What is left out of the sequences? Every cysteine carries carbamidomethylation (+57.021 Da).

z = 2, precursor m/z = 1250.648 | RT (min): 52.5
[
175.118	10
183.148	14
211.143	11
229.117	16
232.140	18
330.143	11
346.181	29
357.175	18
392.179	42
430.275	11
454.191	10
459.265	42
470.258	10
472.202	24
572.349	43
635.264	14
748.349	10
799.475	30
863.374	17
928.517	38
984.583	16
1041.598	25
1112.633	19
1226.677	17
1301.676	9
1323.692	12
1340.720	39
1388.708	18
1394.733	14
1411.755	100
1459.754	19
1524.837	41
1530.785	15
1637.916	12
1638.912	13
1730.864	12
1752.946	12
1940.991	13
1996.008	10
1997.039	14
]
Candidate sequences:
  LDYIDGADLIANNAIEQVILNGR	0.99
Theoretical neutral mass: 2499.2969 Da; Share of listed intensity explained: 74%; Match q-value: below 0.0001; Organism: Flavobacterium johnsoniae; Residues the ladder does not order: L1-D2, I4-A7, Q17-V18
Annotated peaks:
[
175.118	10 y1
183.148	14 none
211.143	11 none
229.117	16 b2
232.140	18 y2
330.143	11 none
346.181	29 y3
357.175	18 int(EQV)
392.179	42 b3
430.275	11 none
454.191	10 none
459.265	42 y4
470.258	10 int(IEQV)
472.202	24 none
572.349	43 y5
635.264	14 none
748.349	10 b7
799.475	30 y7
863.374	17 b8
928.517	38 y8
984.583	16 none
1041.598	25 y9
1112.633	19 y10
1226.677	17 y11
1301.676	9 none
1323.692	12 y12-NH3
1340.720	39 y12
1388.708	18 none
1394.733	14 y13-NH3
1411.755	100 y13
1459.754	19 none
1524.837	41 y14
1530.785	15 none
1637.916	12 y15
1638.912	13 y15+i
1730.864	12 none
1752.946	12 y16
1940.991	13 none
1996.008	10 none
1997.039	14 none
]

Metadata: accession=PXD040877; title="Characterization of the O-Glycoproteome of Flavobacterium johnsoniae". Species of origin: Flavobacterium johnsoniae UW101. Sample conditions: strain: UW101; material: soluble fraction; extract: SDS-PAGE gel bands, trypsin digest. The digest was prepared with trypsin. Data acquired on Orbitrap Fusion Lumos.